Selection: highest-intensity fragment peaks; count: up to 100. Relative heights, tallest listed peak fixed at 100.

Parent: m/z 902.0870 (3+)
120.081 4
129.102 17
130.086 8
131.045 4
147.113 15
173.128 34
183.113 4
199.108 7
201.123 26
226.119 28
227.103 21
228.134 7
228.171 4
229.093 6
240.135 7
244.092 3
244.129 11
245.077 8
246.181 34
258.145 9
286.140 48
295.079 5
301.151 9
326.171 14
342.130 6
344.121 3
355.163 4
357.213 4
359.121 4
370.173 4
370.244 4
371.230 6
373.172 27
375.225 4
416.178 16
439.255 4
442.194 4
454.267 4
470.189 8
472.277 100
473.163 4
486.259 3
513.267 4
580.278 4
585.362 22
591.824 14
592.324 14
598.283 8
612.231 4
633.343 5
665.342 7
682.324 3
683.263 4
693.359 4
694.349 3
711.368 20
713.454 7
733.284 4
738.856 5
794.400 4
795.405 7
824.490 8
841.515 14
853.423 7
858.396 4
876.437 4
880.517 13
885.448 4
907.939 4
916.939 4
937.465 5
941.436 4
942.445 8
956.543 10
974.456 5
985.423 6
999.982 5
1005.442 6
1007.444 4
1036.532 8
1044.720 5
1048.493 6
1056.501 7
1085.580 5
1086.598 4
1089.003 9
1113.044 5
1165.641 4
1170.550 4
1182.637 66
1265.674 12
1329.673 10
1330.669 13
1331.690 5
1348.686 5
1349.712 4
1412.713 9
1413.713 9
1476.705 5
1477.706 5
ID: SLGDLN(deam)NDK(ac)N(deam)LM(ox)M(ox)PEDQKLPEVK
Assignment confidence: possible
Runners-up: (ac)-SLGDLNN(deam)DKN(deam)LM(ox)M(ox)PEDQKLPEVK (unlikely); (ac)-SLGDLN(deam)NDKN(deam)LM(ox)M(ox)PEDQKLPEVK (unlikely)
Observed mass: 2703.239 Da
Labelled peaks, taking the likeliest candidate: y4 = 472.277; y10 = 1182.637; int DK(ac) = 286.140; a2 = 173.128; y2 = 246.181; b4 = 373.172; b2 = 201.123; y5 = 585.362; int PE = 227.103; int PEDQKL = 711.368; y1-H2O = 129.102; y1 = 147.113; y10 2+ 13C = 592.324; y7 = 841.515; int PEV = 326.171; y10 2+ = 591.824; y11 13C = 1330.669; y11-CH4SO = 1265.674; y8 = 956.543; y11 = 1329.673; b3 = 258.145; y12-CH4SO = 1412.713; y12-CH4SO 13C = 1413.713; int PEDQK = 598.283; int ED = 245.077; y1-NH3 = 130.086; y7-NH3 = 824.490; int PEDQ = 470.189; y11 2+ = 665.342; int PE-CO = 199.108; y13 2+ = 795.405; y6 = 713.454; b3-H2O = 240.135; int PED = 342.130; y12 13C = 1477.706; y12 2+ = 738.856; y11 13C2 = 1331.690; int M(ox)M(ox) = 295.079; y9 = 1085.580; y12 = 1476.705; y11-CH4SO 2+ = 633.343; b4-H2O = 355.163; y4-H2O = 454.267; y9 13C = 1086.598; y3 = 375.225; int QKL = 370.244; y2-H2O = 228.171; b2-H2O = 183.113; y3-H2O = 357.213; int LPEV = 439.255; b5 = 486.259; int DQ = 244.092

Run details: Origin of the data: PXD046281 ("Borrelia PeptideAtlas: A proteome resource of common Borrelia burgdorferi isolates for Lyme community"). Source organism: Borreliella burgdorferi. Recorded for this sample: run type: fraction series; strain: B31-5A4; extract: total proteome, high pH reversed-phase fractionation; fraction: fraction 10.